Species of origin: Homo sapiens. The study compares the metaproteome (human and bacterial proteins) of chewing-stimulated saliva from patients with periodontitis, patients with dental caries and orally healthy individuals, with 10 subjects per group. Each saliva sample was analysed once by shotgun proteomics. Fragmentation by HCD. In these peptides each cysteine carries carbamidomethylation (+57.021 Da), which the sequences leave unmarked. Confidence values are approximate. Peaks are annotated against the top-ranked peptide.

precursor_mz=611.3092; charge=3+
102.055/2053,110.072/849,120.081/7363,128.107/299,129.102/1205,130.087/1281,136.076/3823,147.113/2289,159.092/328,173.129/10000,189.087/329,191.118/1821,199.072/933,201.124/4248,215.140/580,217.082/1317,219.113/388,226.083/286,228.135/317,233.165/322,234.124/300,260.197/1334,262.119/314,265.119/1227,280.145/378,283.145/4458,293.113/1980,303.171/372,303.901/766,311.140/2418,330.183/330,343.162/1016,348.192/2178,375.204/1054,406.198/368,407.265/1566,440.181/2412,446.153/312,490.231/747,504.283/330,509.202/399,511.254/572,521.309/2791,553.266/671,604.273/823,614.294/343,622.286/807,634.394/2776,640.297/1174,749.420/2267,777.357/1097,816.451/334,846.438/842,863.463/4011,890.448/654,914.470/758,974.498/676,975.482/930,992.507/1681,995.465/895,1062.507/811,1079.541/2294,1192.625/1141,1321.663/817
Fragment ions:
102.055: imm(E)
120.081: imm(F)
129.102: y1-H2O
130.087: y1-NH3
136.076: imm(Y)
147.113: y1
173.129: a2
189.087: int SE-CO
199.072: int SE-H2O
201.124: b2
217.082: int SE
228.135: int LN
234.124: int NF-CO
260.197: y2
262.119: int NF
265.119: int YE-CO
283.145: int FY-CO
293.113: int YE
311.140: int FY
330.183: b3-H2O
343.162: int NDL
348.192: b3
375.204: int LNF
406.198: int YEL
407.265: y3
440.181: int FYE
446.153: int SEND
490.231: int DLNF
504.283: y4-NH3
511.254: b4
521.309: y4
553.266: int LFYE
622.286: b5-H2O
634.394: y5
640.297: b5
749.420: y6
846.438: y7-NH3
863.463: y7
974.498: y8-H2O
975.482: y8-NH3
992.507: y8
1062.507: y9-NH3
1079.541: y9
1192.625: y10
1321.663: y11
Match: SLFYELSENDLNFIK [0.99]
Modified residues: none; Elemental formula: C85H126N18O27; Theoretical neutral mass: 1830.9040 Da; Precursor error: +1.0 ppm; Bond coverage: 13 of 14; Organism: Homo sapiens; Observed mass: 1830.906 Da; Residues the ladder does not order: S1-L2